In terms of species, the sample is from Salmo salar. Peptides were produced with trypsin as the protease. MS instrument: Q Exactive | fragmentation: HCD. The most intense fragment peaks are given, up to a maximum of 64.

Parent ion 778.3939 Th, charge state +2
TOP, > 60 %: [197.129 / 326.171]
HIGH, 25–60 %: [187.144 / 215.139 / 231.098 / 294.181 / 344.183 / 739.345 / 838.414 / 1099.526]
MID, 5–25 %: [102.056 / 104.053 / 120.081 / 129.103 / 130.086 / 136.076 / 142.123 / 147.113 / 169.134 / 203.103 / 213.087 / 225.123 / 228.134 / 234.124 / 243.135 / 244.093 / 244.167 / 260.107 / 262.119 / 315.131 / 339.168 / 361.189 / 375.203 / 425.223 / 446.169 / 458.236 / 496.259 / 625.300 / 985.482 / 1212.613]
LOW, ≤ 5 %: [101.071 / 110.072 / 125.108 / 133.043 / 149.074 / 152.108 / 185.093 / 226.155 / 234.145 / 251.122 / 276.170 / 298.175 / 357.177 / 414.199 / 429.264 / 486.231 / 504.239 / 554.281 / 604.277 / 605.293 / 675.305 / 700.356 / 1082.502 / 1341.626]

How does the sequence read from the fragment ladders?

Precursor m/z 778.3939 at 2+ works out to 1554.773 Da neutral mass.

The y-ion series, read from the C-terminus, with a start of 19.018 (water plus a proton):
y1 147.113: +128.095 = K
y2 294.181: +147.068 = F
y3 425.223: +131.042 = M
y4 496.259: +71.036 = A
y5 625.300: +129.041 = E
y6 739.345: +114.045 = N
y7 838.414: +99.069 = V
y8 985.482: +147.068 = F
y9 1099.526: +114.044 = N
y10 1212.613: +113.087 = L/I
End of the y ladder to MH+: 343.17 = an unresolved gap

The b ladder begins at 1.007 (a proton) and is read from the N-terminus:
b2 215.139: +214.132 = a gap, perhaps L/I + T
b3 344.183: +129.044 = E

What the steps support is [214.132]ELNFVNEAMFK; they leave the rest open. Mass does not tell L from I, so L stands for either.

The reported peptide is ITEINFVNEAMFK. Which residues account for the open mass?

214.132 = IT (calculated 214.132)
Whole peptide: calculated 1554.775 Da, measured 1554.773.

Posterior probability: 99%
Fragment matches: y1 147.113, y2 294.181, y3 425.223, y4 496.259, y5 625.300, y6 739.345, y7 838.414, y8 985.482, y9 1099.526, y10 1212.613, b2 215.139, b3 344.183, y1-H2O 129.103, y1-NH3 130.086, y2-H2O 276.170, y9-NH3 1082.502, b2-H2O 197.129, b3-H2O 326.171, b5-NH3 554.281, a2 187.144, internal TE-CO 203.103, internal TE-H2O 213.087, internal EI-H2O 225.123, internal IN 228.134, internal TE 231.098, internal NF-CO 234.124, internal EI 243.135, internal NE 244.093, internal NF 262.119, internal NEA 315.131, internal EIN-H2O 339.168, internal EIN 357.177, internal NFV 361.189, internal INF 375.203, internal VNEA 414.199, internal NEAM 446.169, E immonium 102.056, M immonium 104.053, F immonium 120.081